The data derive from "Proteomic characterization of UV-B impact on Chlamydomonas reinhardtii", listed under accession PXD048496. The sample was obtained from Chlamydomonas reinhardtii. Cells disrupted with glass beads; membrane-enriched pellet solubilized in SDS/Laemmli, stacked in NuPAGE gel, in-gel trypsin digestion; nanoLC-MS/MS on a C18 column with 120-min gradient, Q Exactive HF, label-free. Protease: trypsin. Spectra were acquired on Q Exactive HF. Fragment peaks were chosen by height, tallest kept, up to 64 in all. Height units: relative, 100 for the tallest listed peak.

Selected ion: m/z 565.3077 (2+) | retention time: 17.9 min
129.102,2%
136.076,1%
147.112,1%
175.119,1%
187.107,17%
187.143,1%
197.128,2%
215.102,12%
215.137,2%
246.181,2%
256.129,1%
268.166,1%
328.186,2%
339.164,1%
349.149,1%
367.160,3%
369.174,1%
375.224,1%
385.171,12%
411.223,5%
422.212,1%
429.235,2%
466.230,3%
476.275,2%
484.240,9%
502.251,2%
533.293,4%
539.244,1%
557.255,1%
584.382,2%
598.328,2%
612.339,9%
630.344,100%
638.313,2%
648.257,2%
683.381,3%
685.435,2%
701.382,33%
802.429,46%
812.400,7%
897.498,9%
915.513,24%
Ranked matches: {"DVLTAPGTEVK": 0.99}
Modified residues: none
Elemental formula: C49H84N12O18
Precursor error: -1.6 ppm
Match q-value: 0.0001
Source protein: PsbP C-terminal domain-containing protein (CHLRE_12g509050v5, A8IKE6)
Protein's organism: Chlamydomonas reinhardtii
Order not shown by the fragments: D1-V2
Peak assignments:
129.102 y1-18
147.112 y1
187.107 a2
187.143 internal-LT-28
197.128 internal-LT-18
215.102 b2
215.137 internal-LT
246.181 y2
256.129 internal-PGT
328.186 b3
375.224 y3
385.171 internal-PGTE
411.223 b4-18
429.235 b4
476.275 y4
484.240 internal-PGTEV
533.293 y5
612.339 y6-18
630.344 y6
701.382 y7
802.429 y8
897.498 y9-18
915.513 y9